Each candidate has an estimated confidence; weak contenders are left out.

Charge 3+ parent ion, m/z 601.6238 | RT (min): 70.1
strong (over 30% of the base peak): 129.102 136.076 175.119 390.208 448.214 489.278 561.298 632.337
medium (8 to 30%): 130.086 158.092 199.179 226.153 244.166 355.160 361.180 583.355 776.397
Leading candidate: KGEIYTYGDGSAISADR
Estimated confidence: 0.90
Monoisotopic mass: 1801.8483 Da | Matched intensity: 64%
Peaks accounted for:
448.214: y4
136.076: immonium Y
561.298: y5
175.119: y1
632.337: y6
776.397: y8
361.180: y3
158.092: y1-NH3

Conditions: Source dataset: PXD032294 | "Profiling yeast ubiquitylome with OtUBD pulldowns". The sample was sourced from Saccharomyces cerevisiae. Conditions of this sample: material: whole cell lysate, affinity pulldown eluate; medium: YPD; time: mid-exponential phase. Digestion enzyme: trypsin. Data were collected on Q Exactive.